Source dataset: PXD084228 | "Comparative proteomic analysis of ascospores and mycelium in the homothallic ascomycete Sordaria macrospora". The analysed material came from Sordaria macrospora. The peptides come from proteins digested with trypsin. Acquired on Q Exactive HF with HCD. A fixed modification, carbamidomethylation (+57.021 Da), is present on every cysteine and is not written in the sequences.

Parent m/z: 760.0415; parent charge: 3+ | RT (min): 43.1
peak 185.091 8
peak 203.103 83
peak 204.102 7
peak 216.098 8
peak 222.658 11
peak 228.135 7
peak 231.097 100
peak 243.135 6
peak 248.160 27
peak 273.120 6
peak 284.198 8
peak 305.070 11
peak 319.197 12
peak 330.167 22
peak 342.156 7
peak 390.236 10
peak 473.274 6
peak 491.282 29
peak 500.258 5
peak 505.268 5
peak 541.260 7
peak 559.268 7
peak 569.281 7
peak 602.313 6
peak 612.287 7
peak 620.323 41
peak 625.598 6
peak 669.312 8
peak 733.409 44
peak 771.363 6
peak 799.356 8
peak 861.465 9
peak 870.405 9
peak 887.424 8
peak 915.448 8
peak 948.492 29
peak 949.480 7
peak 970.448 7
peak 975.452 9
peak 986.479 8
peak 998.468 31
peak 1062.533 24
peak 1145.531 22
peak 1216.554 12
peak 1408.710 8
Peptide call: TEVQFGHAGAFANSQLETAATK - 0.99
Chemical formula: C99H152N28O34
Theoretical neutral mass: 2277.1026 Da
Intensity explained: 78%
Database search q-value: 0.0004
Protein: ATP citrate synthase (acl1, A0A8S8ZNB4)
Protein positions: 314-335
Species: Sordaria macrospora
Measured neutral mass: 2277.103 Da
Order not shown by the fragments: T1-E2, Q4-A8, G9-A10, T21-K22
Peak assignments: 203.10 (a(2)) | 216.10 (internal-SQ) | 228.14 (internal-VQ) | 231.10 (b(2)) | 243.14 (internal-LE) | 248.16 (y(2)) | 273.12 (internal-ANS) | 319.20 (y(3)) | 330.17 (b(3)) | 342.16 (internal-FGH) | 390.24 (y(4)) | 473.27 (y(5)-H2O) | 491.28 (y(5)) | 602.31 (y(6)-H2O) | 620.32 (y(6)) | 733.41 (y(7)) | 861.47 (y(8)) | 870.41 (b(8)) | 948.49 (y(9)) | 998.47 (b(10)) | 1062.53 (y(10)) | 1145.53 (b(11)) | 1216.55 (b(12)) | 1408.71 (y(14))